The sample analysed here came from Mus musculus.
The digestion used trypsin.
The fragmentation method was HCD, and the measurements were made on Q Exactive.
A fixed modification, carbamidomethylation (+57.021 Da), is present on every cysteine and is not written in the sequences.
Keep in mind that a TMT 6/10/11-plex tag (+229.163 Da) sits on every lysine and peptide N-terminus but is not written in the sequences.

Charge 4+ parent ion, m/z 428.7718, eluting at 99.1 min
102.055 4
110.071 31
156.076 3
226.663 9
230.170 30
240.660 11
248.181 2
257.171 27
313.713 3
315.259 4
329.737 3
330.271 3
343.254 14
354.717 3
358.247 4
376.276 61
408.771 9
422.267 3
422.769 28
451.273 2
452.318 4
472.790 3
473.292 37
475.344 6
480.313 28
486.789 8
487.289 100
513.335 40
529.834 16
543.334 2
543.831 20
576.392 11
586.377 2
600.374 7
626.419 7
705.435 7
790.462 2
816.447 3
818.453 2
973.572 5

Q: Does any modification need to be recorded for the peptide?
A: No reportable modification.

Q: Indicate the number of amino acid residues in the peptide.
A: Residue count: 9.

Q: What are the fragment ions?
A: 102.055 immonium E | 110.071 immonium H | 230.170 tag ion | 257.171 y2^2+ | 313.713 y3^2+ | 329.737 b2^2+ | 358.247 b3^2+ | 376.276 y1 | 422.769 b4^2+ | 487.289 b5^2+ | 513.335 y2 | 543.831 b6^2+ | 600.374 b7^2+ | 626.419 y3 | 973.572 b5

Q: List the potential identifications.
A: AKGEEILHK (very strong, 99%)

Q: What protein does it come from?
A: Nebulin (Neb, A0A571BF58), residues 1014 to 1022.